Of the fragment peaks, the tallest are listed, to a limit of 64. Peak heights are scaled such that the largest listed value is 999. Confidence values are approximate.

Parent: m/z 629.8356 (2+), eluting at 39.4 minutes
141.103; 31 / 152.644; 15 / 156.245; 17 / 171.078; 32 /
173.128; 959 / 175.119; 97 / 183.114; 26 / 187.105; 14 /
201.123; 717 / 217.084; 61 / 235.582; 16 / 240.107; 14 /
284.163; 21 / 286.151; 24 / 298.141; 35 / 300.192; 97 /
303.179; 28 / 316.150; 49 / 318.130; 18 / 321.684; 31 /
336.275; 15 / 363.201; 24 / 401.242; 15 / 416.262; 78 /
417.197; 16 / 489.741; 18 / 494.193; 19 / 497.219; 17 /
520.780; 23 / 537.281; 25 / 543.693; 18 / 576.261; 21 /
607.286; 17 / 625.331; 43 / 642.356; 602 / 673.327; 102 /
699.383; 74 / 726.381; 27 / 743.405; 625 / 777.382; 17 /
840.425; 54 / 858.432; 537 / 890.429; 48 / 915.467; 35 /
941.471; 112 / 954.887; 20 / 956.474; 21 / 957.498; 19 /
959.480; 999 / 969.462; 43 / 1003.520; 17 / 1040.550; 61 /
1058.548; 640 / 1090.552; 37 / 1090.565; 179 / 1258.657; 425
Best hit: SIVTDTPELQR
Assignment confidence: 99%
Other candidates: none close
Chemical formula: C53H91N15O20 | Theoretical neutral mass: 1257.6565 Da | Backbone bonds with an ion: 8 of 10 | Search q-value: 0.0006 | Species: Homo sapiens | Residues the ladder does not order: S1-I2, P7-E8
Fragment annotation: 959.480 is y8, 173.128 is a2, 201.123 is b2, 1058.548 is y9, 743.405 is y6, 642.356 is y5, 858.432 is y7, 1258.657 is parent, 941.471 is y8-H2O, 175.119 is y1, 300.192 is b3, 416.262 is y3, 217.084 is internal TD, 840.425 is y7-H2O, 316.150 is internal VTD, 625.331 is y5-NH3, 298.141 is internal VTD-H2O, 321.684 is y5++, 303.179 is y2, 726.381 is y6-NH3, 183.114 is b2-H2O, 363.201 is y6-H2O++, 286.151 is y2-NH3, 318.130 is internal TDT, 417.197 is internal VTDT, 401.242 is b4

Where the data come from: The sample was prepared from Homo sapiens. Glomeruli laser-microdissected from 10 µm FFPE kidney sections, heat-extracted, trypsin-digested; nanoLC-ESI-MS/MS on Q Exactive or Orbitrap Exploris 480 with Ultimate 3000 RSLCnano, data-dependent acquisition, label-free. Sample details: material: kidney allograft glomeruli (laser-microdissected, FFPE). The digest was prepared with trypsin.